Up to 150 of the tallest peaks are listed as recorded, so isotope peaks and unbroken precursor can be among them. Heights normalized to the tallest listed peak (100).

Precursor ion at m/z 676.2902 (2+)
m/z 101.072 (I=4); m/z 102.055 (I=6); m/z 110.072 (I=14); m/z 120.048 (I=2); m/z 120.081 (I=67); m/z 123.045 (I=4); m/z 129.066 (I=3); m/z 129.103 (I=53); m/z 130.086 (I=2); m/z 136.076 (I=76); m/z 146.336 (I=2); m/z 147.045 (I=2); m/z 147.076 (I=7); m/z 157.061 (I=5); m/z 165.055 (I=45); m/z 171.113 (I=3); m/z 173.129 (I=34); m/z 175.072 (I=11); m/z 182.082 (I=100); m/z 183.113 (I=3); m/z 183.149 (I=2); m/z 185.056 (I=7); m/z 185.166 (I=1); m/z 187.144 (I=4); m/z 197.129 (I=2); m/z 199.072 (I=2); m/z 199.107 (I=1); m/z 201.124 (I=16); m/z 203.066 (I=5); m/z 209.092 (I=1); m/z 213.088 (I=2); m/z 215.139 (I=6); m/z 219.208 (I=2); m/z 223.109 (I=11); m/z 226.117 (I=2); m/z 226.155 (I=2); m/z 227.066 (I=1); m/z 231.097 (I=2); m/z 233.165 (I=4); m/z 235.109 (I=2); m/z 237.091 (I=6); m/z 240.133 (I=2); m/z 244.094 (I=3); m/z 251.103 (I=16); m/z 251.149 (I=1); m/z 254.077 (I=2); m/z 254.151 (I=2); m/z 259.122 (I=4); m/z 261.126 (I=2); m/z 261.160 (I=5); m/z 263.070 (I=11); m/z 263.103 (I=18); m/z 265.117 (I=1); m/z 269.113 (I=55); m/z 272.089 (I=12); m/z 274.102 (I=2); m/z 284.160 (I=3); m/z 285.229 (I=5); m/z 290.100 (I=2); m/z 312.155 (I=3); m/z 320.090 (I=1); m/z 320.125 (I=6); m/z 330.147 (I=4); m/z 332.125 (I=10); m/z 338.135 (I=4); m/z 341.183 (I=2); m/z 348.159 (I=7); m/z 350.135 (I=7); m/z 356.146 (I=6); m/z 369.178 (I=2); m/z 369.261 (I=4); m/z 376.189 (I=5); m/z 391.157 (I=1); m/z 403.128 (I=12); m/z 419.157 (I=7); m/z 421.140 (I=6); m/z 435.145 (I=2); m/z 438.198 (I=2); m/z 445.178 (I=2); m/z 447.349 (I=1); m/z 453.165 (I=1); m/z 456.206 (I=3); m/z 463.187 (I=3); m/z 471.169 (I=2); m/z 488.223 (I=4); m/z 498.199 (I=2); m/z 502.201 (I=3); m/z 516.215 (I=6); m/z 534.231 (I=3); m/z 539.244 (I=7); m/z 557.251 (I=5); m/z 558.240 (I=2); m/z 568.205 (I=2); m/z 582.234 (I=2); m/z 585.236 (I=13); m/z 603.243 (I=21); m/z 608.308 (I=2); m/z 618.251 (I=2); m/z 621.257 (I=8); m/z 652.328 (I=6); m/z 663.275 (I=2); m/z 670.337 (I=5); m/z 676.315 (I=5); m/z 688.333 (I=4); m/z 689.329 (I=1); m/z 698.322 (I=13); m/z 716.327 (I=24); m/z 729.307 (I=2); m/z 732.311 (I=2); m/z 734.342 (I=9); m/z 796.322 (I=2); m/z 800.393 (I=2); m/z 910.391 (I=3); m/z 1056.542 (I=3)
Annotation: y1 = 182.082, y2 = 269.113, y3 = 356.146, y4 = 471.169, b2 = 201.124, b3 = 348.159, b4 = 463.187, b6 = 621.257, b7 = 734.342, y2-H2O = 251.103, y3-H2O = 338.135, y4-H2O = 453.165, b2-H2O = 183.113, b3-CH4SO = 284.160, b3-H2O = 330.147, b4-H2O = 445.178, b5-H2O = 502.201, b6-H2O = 603.243, b7-H2O = 716.327, a2 = 173.129, int SS-CO = 147.076, int SS-H2O = 157.061, int SS = 175.072, int DS-H2O = 185.056, int TL-CO = 187.144, int TL-H2O = 197.129, int DS = 203.066, int TL = 215.139, int LF-CO = 233.165, int FD-CO = 235.109, int LM[Oxidation] = 261.126, int LF = 261.160, int M[Oxidation]D = 263.070, int FD = 263.103, int DSS-H2O = 272.089, int DGT = 274.102, int DSS = 290.100, int M[Oxidation]DG = 320.090, int FDS-H2O = 332.125, int FDS = 350.135, int LFD = 376.189, int M[Oxidation]DGT = 421.140, immonium F = 120.081, immonium Y = 136.076
Best hit: SLM[Oxidation]DGTLFDSSY, confident, 99%
PTMs: oxidation on M3
Molecular formula: C58H86N12O23S
Precursor error: +0.7 ppm
Explained intensity: 64%
Bonds covered: 9 of 11
Organism: Homo sapiens
Measured neutral mass: 1350.566 Da

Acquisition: The sample derives from Homo sapiens. Sample conditions: extract: MHC class I immunoprecipitated peptides. Protease: none. MS used: orbitrap.